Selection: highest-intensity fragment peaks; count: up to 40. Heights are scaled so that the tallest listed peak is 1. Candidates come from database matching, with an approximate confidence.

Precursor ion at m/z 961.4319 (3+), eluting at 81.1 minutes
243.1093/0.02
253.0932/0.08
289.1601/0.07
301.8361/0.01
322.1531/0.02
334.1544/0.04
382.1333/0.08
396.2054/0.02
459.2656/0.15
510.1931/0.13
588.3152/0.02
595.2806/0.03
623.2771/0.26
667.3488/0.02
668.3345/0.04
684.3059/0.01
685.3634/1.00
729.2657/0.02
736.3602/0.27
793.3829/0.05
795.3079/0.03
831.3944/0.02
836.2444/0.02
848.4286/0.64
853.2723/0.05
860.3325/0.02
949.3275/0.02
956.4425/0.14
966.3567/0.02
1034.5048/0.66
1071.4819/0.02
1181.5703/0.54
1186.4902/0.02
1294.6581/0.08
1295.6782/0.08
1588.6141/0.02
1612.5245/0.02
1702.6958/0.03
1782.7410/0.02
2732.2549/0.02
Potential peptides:
* DHEQIIGYDDC[Carbamidomethyl]NQLFWYPEGINR: 99%
Modified residues: carbamidomethylation on C11
Monoisotopic mass: 2881.2766 Da
Precursor error: -0.9 ppm
Share of listed intensity explained: 91%
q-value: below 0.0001
From protein: 1,3-beta-glucan synthase (SMACR_05918, A0A8S9A113)
Position in protein: 430-452
Order not fixed by the main ion series: D1-H2, C11-Q13, G20-I21, N22-R23
Assignments:
243.1093/0.02 <internal NQ>
253.0932/0.08 <b(2)>
289.1601/0.07 <y(2)>
301.8361/0.01 <unknown>
322.1531/0.02 <unknown>
334.1544/0.04 <internal FW>
382.1333/0.08 <b(3)>
396.2054/0.02 <unknown>
459.2656/0.15 <y(4)>
510.1931/0.13 <b(4)>
588.3152/0.02 <y(5)>
595.2806/0.03 <a(5)>
623.2771/0.26 <b(5)>
667.3488/0.02 <y(6)-H2O>
668.3345/0.04 <y(6)-NH3>
684.3059/0.01 <unknown>
685.3634/1.00 <y(6)>
729.2657/0.02 <unknown>
736.3602/0.27 <b(6)>
793.3829/0.05 <b(7)>
795.3079/0.03 <unknown>
831.3944/0.02 <y(7)-NH3>
836.2444/0.02 <unknown>
848.4286/0.64 <y(7)>
853.2723/0.05 <unknown>
860.3325/0.02 <unknown>
949.3275/0.02 <unknown>
956.4425/0.14 <b(8)>
966.3567/0.02 <unknown>
1034.5048/0.66 <y(8)>
1071.4819/0.02 <b(9)>
1181.5703/0.54 <y(9)>
1186.4902/0.02 <b(10)>
1294.6581/0.08 <y(10)>
1295.6782/0.08 <unknown>
1588.6141/0.02 <b(13)>
1612.5245/0.02 <unknown>
1702.6958/0.03 <unknown>
1782.7410/0.02 <unknown>
2732.2549/0.02 <unknown>

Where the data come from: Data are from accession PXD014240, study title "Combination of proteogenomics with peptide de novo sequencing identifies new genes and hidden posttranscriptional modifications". The origin of the sample is Sordaria macrospora. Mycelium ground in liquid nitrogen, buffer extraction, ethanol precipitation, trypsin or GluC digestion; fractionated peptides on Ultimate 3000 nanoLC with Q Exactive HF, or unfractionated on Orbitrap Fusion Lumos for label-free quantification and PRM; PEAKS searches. Conditions of this sample: strain: R19027 (wild type); genotype: wild type; genome: PRJNA391581; material: mycelium; time: 7 days; medium: BMM liquid medium; method: trypsin digestion, pH 8. Protein digestion was performed with trypsin.